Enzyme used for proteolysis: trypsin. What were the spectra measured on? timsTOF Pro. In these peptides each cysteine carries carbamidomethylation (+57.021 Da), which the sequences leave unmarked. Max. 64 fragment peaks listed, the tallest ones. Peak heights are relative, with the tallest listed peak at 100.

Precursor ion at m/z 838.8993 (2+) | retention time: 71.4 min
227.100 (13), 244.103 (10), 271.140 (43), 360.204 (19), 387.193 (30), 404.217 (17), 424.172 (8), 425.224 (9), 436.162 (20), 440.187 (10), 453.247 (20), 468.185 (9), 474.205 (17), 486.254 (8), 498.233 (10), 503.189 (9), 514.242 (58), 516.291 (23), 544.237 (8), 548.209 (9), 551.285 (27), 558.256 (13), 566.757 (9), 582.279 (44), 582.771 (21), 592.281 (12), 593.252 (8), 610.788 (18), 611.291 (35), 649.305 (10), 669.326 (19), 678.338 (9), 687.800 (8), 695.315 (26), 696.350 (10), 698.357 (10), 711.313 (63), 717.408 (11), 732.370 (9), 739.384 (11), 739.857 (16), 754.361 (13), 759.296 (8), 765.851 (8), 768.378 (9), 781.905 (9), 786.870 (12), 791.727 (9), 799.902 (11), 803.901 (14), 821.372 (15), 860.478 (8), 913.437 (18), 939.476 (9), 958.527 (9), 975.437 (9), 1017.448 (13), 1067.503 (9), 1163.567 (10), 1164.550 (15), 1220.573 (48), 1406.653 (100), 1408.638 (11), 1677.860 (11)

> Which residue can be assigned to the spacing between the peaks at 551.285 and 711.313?
They sit 160.028 apart, and that matches cysteine (C) with carbamidomethylation (residue mass 160.031).

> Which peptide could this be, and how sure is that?
NGVWGPNLQCFQEK (very high)

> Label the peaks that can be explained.
y3 +QEK 404.217; y4 +F 551.285; y5 +C 711.313; y9²⁺ 582.279; y10 +G 1220.573; y10²⁺ 610.788; y11 +W 1406.653; b3 +NGV 271.140; b5 +WG 514.242; b6 +P 611.291; y11-NH3²⁺ 695.315; internal QCF 436.162; internal PNLQ 453.247

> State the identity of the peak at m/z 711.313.
The peak at m/z 711.313 is the ion y5, which here means the last 5 residues (CFQEK), charge 1+.

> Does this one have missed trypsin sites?
None were missed.